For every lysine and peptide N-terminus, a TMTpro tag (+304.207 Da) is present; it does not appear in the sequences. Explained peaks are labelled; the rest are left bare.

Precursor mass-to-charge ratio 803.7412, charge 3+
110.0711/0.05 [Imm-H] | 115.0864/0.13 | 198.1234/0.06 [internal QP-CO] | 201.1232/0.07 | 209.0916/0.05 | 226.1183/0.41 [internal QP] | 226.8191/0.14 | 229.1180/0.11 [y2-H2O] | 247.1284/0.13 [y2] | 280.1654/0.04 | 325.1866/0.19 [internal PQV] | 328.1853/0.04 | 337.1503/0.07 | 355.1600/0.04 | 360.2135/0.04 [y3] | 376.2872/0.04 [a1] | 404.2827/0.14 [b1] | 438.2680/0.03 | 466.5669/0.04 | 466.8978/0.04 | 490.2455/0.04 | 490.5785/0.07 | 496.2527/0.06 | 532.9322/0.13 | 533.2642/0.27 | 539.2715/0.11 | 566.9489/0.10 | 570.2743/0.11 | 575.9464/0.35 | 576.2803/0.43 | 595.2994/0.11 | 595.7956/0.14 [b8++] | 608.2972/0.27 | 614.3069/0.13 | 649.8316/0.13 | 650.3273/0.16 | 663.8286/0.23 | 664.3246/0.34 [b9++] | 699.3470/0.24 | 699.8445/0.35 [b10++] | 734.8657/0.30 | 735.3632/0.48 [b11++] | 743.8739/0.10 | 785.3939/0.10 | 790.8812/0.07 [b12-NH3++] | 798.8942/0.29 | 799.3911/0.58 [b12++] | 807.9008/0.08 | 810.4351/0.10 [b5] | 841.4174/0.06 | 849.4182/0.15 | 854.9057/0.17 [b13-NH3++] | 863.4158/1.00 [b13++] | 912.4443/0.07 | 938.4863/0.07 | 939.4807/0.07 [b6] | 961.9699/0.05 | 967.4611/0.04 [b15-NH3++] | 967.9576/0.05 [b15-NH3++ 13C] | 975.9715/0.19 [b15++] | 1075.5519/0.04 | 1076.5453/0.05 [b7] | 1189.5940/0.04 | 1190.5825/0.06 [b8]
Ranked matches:
#1 VYAGN[+0.9840]EHNHAAQQPQVLDI, probability 0.90
PTMs: deamidation on N5
Calculated mass: 2408.2045 Da
Error: -1.1 ppm
Intensity explained: 49%
Bonds covered: 13 of 18

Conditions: Digested with trypsin. The mass spectrometer was Orbitrap Fusion Lumos.